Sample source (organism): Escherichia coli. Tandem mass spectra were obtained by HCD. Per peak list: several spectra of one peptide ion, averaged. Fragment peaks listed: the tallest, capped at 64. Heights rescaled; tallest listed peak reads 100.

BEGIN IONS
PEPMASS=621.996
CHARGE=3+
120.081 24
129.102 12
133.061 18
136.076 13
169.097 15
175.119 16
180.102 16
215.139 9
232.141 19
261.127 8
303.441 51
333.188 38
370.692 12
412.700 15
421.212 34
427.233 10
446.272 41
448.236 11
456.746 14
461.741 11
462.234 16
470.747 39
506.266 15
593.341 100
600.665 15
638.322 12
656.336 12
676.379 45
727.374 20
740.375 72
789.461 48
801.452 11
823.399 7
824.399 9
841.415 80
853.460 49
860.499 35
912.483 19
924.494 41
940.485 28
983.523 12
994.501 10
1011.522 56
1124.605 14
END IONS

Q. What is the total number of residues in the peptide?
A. It has 16 residues.

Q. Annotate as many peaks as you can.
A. y1 175.119 | y2 232.141 | y3 333.188 | y4 446.272 | y5 593.341 | y6 740.375 | y6++ 370.692 | y7 853.460 | y7++ 427.233 | y8 924.494 | b5 656.336 | b6 727.374 | b7 841.415 | b7++ 421.212 | b8 940.485 | b8++ 470.747 | b9 1011.522 | b9++ 506.266 | b10 1124.605 | y6-CH4SO 676.379 | y7-CH4SO 789.461 | y8-CH4SO 860.499 | b5-H2O 638.322 | b7-H2O 823.399 | b7-NH3++ 412.700 | b8-H2O++ 461.741 | b8-NH3++ 462.234 | b9-NH3 994.501 | a2 215.139 | a8 912.483 | a9 983.523 | prec-CH4SO+++ 600.665 | int. LM(ox) 261.127 | imm F 120.081

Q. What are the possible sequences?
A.
  ELREQANVALM(ox)FLTGR, probability 0.99

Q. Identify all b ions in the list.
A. b5, b6, b7, b8, b9 and b10.

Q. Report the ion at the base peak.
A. m/z 593.341 represents y5, namely the last 5 residues (FLTGR), charge 1+.

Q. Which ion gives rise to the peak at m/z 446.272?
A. What appears at m/z 446.272 is y4, namely the last 4 residues (LTGR), charge 1+.

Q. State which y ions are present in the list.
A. y1, y2, y3, y4, y5, y6, y7 and y8.